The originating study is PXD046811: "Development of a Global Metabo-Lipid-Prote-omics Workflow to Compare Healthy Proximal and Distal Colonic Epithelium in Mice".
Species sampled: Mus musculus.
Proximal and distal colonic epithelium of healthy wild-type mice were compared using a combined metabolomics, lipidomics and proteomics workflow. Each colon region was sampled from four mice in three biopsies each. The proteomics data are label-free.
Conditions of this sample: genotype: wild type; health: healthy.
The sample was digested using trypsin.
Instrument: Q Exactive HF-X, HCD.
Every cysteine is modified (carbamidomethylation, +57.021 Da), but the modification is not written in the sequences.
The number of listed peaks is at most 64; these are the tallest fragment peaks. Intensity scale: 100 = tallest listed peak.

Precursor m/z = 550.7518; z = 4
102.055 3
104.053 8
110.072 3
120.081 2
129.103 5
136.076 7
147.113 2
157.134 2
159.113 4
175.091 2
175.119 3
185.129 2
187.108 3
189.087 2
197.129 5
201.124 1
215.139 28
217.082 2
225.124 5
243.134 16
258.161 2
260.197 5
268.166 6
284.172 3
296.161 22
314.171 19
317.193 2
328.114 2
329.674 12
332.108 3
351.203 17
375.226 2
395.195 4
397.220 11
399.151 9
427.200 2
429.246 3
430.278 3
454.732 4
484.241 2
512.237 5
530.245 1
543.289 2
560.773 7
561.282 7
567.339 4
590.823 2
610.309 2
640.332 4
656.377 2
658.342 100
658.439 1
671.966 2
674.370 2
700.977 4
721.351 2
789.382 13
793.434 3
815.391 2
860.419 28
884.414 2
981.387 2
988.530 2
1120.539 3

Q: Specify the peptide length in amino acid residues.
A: 19 residues long.

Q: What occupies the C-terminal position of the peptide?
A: Arginine, R.

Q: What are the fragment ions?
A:
- y7²⁺, 397.220
- imm(M), 104.053
- y10²⁺, 560.773
- y18³⁺, 700.977
- a2, 159.113
- y5, 567.339
- y8²⁺, 454.732
- y5²⁺, 284.172
- y7, 793.434
- y1, 175.119
- y4, 430.278
- y10, 1120.539
- imm(H), 110.072
- b2, 187.108
- imm(E), 102.055
- y3, 317.193
- b8, 981.387
- y17³⁺, 671.966
- y11²⁺, 610.309

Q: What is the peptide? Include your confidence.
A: VSEDMCMKVPDDPEHLAAR, probability 0.99
Likely also present: SAGKYDVYLINPQGK, charge 3, m/z 551.63; its peaks: y1 147.113, y4 429.246, y5 543.289, y6 656.377, b7 721.351, b8 884.414